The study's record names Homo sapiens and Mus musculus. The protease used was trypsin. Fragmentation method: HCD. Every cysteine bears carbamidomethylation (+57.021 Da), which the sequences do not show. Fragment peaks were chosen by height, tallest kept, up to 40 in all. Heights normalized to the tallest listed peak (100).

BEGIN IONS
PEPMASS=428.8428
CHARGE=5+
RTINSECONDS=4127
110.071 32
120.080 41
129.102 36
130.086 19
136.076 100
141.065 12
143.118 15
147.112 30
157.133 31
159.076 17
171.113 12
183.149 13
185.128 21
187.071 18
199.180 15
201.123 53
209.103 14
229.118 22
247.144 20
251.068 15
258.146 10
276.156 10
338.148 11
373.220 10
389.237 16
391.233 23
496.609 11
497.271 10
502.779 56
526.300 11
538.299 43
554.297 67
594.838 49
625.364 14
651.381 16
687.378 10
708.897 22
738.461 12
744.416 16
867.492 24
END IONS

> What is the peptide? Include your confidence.
KYVYVADILAHEIHVLEK
Probability correct: 0.99

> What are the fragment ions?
{"110.07": "imm(H)", "129.10": "y1-H2O", "130.09": "y1-NH3", "136.08": "imm(Y)", "143.12": "int(VA-CO)", "147.11": "y1", "157.13": "int(LA-CO)", "159.08": "int(AD-CO)", "171.11": "int(VA)", "185.13": "int(LA)", "187.07": "int(AD)", "201.12": "int(DI-CO)", "209.10": "int(AH)", "229.12": "int(DI)", "258.15": "y2-H2O", "276.16": "y2", "338.15": "int(AHE)", "373.22": "b3-H2O", "389.24": "y3", "391.23": "b3", "496.61": "y13 3+", "502.78": "y8 2+", "526.30": "a4", "538.30": "y9 2+", "554.30": "b4", "594.84": "y10 2+", "625.36": "y5", "651.38": "y11 2+", "708.90": "y12 2+", "738.46": "y6", "744.42": "y13 2+", "867.49": "y7"}